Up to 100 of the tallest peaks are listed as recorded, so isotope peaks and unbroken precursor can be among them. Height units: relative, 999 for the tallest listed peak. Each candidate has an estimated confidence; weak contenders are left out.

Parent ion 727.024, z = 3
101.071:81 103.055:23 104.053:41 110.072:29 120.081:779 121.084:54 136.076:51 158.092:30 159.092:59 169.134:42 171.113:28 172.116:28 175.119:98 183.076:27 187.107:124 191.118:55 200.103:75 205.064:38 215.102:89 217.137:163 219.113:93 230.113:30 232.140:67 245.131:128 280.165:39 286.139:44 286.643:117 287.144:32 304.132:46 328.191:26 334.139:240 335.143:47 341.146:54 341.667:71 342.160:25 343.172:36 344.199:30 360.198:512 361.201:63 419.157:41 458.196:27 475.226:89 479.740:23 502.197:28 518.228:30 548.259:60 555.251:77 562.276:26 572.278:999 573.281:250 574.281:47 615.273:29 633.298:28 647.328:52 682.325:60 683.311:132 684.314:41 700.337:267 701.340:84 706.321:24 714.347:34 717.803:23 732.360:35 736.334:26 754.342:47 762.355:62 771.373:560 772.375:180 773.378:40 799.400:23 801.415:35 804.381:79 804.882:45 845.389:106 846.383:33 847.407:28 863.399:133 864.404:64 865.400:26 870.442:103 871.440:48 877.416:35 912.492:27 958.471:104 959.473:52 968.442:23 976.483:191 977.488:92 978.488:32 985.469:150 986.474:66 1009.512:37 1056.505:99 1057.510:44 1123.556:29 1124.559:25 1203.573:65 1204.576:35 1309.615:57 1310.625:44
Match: MLVGM[+15.9949]VDTIFADVAQPDQGR
ID confidence: near certain
PTMs: oxidation on M5; Elemental formula: C93H151N25O31S2; Monoisotopic mass: 2178.0449 Da; Intensity explained: 89%; From protein: rRNA 2'-O-methyltransferase fibrillarin (Fib, Q9W1V3); Species: Drosophila melanogaster; Observed mass: 2178.050 Da
Peaks accounted for: 175.119 (y1) | 232.140 (y2) | 360.198 (y3) | 475.226 (y4) | 572.278 (y5) | 286.643 (y5++) | 700.337 (y6) | 771.373 (y7) | 870.442 (y8) | 985.469 (y9) | 1056.505 (y10) | 1203.573 (y11) | 245.131 (b2) | 344.199 (b3) | 548.259 (b5) | 647.328 (b6) | 762.355 (b7) | 863.399 (b8) | 976.483 (b9) | 1123.556 (b10) | 1309.615 (b12) | 158.092 (y1-NH3) | 343.172 (y3-NH3) | 458.196 (y4-NH3) | 555.251 (y5-NH3) | 682.325 (y6-H2O) | 683.311 (y6-NH3) | 341.667 (y6-H2O++) | 342.160 (y6-NH3++) | 754.342 (y7-NH3) | 968.442 (y9-NH3) | 799.400 (b8-CH4SO) | 845.389 (b8-H2O) | 958.471 (b9-H2O) | 217.137 (a2) | 171.113 (int. VA) | 187.107 (int. VD-CO) | 191.118 (int. FA-CO) | 200.103 (int. AQ) | 205.064 (int. GM[+15.9949]) | 215.102 (int. VD) | 219.113 (int. FA) | 286.139 (int. ADV) | 304.132 (int. VGM[+15.9949]) | 334.139 (int. FAD) | 341.146 (int. QPD) | 419.157 (int. GM[+15.9949]VD) | 101.071 (imm(Q)) | 104.053 (imm(M)) | 120.081 (imm(F)) | 121.084 (imm(F) isotope) | 287.144 (y5++ isotope) | 335.143 (int. FAD isotope) | 361.201 (y3 isotope) | 573.281 (y5 isotope) | 574.281 (y5 2nd isotope) | 684.314 (y6-NH3 isotope) | 701.340 (y6 isotope) | 772.375 (y7 isotope) | 773.378 (y7 2nd isotope) | 864.404 (b8 isotope) | 865.400 (b8 2nd isotope) | 871.440 (y8 isotope) | 959.473 (b9-H2O isotope) | 977.488 (b9 isotope) | 978.488 (b9 2nd isotope) | 986.474 (y9 isotope) | 1057.510 (y10 isotope) | 1124.559 (b10 isotope) | 1204.576 (y11 isotope) | 1310.625 (b12 isotope)

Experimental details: Taxonomy: Drosophila melanogaster. Proteins were subjected to digestion with trypsin. Instrument = Q Exactive; fragmentation = HCD.